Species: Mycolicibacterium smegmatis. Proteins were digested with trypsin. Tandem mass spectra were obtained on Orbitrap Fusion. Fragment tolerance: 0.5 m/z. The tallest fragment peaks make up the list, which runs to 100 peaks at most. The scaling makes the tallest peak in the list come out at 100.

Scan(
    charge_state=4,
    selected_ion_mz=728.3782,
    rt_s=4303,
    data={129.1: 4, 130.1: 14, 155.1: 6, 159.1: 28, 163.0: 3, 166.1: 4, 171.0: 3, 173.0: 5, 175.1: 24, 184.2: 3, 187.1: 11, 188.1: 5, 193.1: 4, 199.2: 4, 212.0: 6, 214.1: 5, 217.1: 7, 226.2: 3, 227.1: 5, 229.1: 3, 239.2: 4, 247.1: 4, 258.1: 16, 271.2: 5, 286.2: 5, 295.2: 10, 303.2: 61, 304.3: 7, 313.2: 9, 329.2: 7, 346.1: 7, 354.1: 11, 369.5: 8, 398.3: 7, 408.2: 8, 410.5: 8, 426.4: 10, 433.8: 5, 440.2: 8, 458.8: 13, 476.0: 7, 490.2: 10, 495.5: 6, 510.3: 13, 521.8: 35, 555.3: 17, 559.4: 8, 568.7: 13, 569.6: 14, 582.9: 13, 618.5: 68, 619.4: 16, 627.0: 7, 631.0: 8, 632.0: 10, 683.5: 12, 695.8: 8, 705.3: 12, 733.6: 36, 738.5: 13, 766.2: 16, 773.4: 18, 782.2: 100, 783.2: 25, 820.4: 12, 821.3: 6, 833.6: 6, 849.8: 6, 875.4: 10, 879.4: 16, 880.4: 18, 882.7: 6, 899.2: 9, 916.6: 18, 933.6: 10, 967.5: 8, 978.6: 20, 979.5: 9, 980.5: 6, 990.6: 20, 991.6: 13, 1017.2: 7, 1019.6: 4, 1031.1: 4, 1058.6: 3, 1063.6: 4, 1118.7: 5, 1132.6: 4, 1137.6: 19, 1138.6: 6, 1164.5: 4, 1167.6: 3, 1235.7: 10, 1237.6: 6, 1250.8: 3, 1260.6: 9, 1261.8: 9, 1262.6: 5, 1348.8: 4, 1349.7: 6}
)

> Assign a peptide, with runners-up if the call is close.
TDAGFHHIVWALPGGTLFGIHQHDKR (99%)

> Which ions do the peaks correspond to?
175.1 -> y1, 303.2 -> y2, 555.3 -> y4, 683.5 -> y5, 820.4 -> y6, 933.6 -> y7, 990.6 -> y8, 1137.6 -> y9, 569.6 -> y9^2+, 1250.8 -> y10, 733.6 -> y13^2+, 782.2 -> y14^2+, 521.8 -> y14^3+, 559.4 -> y15^3+, 875.4 -> y23^3+, 899.2 -> y24^3+, 217.1 -> b2, 766.2 -> b7, 879.4 -> b8, 440.2 -> b8^2+, 978.6 -> b9, 490.2 -> b9^2+, 1164.5 -> b10, 582.9 -> b10^2+, 1235.7 -> b11, 618.5 -> b11^2+, 1348.8 -> b12, 286.2 -> y2-NH3, 159.1 -> imm. W, 821.3 -> y6 M+1, 979.5 -> b9 M+1, 991.6 -> y8 M+1, 1138.6 -> y9 M+1

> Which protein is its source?
Glyoxalase/bleomycin resistance protein/dioxygenase (MSMEG_4313, A0R0A1), residues 45 to 70 (shared; other genes: 1).

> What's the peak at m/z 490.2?
m/z 490.2 is b9^2+: the first 9 residues (TDAGFHHIV), charge 2+.